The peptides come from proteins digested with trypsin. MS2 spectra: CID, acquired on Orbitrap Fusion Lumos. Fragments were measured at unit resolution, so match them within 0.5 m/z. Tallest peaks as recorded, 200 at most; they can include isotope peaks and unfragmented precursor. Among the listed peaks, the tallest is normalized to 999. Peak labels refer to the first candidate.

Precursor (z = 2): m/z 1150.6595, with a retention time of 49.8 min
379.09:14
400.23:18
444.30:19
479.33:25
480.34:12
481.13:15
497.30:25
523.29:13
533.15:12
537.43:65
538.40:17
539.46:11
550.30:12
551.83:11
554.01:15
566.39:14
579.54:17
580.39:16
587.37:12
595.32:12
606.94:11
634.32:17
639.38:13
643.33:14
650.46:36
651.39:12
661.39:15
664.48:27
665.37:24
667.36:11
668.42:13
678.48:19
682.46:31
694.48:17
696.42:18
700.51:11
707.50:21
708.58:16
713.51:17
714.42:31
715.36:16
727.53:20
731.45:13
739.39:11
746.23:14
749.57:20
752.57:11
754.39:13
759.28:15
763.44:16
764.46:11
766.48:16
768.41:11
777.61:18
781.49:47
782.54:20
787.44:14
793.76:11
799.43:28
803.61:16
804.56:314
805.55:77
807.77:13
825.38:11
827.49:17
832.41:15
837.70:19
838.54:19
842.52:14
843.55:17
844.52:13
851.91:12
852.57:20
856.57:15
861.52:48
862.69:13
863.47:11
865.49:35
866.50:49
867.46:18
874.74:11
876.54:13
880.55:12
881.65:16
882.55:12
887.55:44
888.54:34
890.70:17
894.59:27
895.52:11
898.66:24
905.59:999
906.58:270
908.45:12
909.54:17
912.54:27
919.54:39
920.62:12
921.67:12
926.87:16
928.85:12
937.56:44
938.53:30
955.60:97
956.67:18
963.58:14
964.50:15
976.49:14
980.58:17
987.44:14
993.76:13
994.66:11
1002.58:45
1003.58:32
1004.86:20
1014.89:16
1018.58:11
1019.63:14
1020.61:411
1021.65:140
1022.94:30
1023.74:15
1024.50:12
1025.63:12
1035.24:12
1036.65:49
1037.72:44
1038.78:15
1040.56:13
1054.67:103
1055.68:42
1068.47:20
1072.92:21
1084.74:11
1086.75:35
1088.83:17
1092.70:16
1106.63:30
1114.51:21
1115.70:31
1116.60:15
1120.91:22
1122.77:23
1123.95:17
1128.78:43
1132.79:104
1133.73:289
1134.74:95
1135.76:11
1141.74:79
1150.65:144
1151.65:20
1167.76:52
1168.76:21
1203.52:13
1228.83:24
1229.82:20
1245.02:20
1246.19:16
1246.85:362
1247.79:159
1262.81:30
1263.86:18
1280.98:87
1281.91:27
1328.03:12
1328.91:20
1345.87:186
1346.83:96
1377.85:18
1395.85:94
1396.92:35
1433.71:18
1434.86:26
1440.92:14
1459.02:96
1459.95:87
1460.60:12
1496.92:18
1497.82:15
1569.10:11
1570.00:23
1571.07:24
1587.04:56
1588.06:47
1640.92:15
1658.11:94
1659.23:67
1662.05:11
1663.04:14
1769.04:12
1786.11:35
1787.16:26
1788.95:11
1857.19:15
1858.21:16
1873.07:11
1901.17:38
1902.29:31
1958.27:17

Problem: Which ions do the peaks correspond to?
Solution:
- 497.30: b6-H2O+
- 537.43: y4+
- 538.40: y4+ isotope
- 650.46: y5+
- 651.39: y5+ isotope
- 707.50: y6+
- 714.42: b8+
- 715.36: b8+ isotope
- 804.56: y7+
- 805.55: y7+ isotope
- 887.55: y8-H2O+
- 905.59: y8+
- 906.58: y8+ isotope
- 937.56: b10-H2O+
- 955.60: b10+
- 956.67: b10+ isotope
- 1002.58: y9-H2O+
- 1020.61: y9+
- 1021.65: y9+ isotope
- 1036.65: b11-H2O+
- 1054.67: b11+
- 1055.68: b11+ isotope
- 1115.70: y10-H2O+
- 1116.60: y10-H2O+ isotope
- 1133.73: y10+
- 1134.74: y10+ isotope
- 1141.74: parent-H2O++
- 1167.76: b12+
- 1168.76: b12+ isotope
- 1228.83: y11-H2O+
- 1246.85: y11+
- 1247.79: y11+ isotope
- 1262.81: b13-H2O+
- 1263.86: b13-H2O+ isotope
- 1280.98: b13+
- 1281.91: b13+ isotope
- 1328.91: y12-NH3+
- 1345.87: y12+
- 1346.83: y12+ isotope
- 1395.85: b14+
- 1396.92: b14+ isotope
- 1459.02: y13+
- 1459.95: y13+ isotope
- 1570.00: y14-NH3+
- 1571.07: y14-NH3+ isotope
- 1587.04: y14+
- 1588.06: y14+ isotope
- 1658.11: y15+
- 1659.23: y15+ isotope
- 1786.11: y16+
- 1787.16: y16+ isotope
- 1901.17: b19+
- 1902.29: b19+ isotope

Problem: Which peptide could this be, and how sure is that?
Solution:
1. GVVSTAQAQLVLIDTPGLHKPR (99%)

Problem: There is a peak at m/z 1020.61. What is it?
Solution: m/z 1020.61 is identified as y9+, representing the last 9 residues (DTPGLHKPR), charge 1+.

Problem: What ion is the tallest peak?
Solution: The ion y8+ gives the peak at m/z 905.59; it corresponds to the last 8 residues (TPGLHKPR), charge 1+.

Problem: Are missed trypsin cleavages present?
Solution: No, none.

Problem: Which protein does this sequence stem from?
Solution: GTPase Era (era, U1GP68), residues 81 to 102.